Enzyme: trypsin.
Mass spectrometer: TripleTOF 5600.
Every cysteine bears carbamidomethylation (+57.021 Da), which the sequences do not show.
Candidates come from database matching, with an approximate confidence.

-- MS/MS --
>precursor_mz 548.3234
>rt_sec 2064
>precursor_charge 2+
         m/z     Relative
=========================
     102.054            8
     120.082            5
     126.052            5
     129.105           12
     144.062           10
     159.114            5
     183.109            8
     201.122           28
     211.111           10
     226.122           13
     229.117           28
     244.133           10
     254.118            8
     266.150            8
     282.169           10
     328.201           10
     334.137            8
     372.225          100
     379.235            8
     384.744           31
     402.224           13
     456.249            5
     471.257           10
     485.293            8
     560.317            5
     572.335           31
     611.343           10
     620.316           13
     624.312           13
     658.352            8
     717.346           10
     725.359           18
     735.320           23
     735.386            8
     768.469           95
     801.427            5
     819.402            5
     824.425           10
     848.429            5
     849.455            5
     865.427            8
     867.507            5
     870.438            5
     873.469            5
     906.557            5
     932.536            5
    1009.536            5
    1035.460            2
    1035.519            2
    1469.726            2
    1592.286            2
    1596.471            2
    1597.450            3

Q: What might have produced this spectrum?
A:
  EVVPVSIPQK (0.99)

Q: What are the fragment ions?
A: 372.23: y3; 572.34: y5; 768.47: y7; 229.12: b2; 611.34: b6; 211.11: b2-H2O; 102.05: a1; 201.12: a2

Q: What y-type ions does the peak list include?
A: y3, y5 and y7.

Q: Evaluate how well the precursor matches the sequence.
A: From the calculated m/z, 548.3241, an error of -1.2 ppm follows.

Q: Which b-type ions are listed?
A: b2 and b6.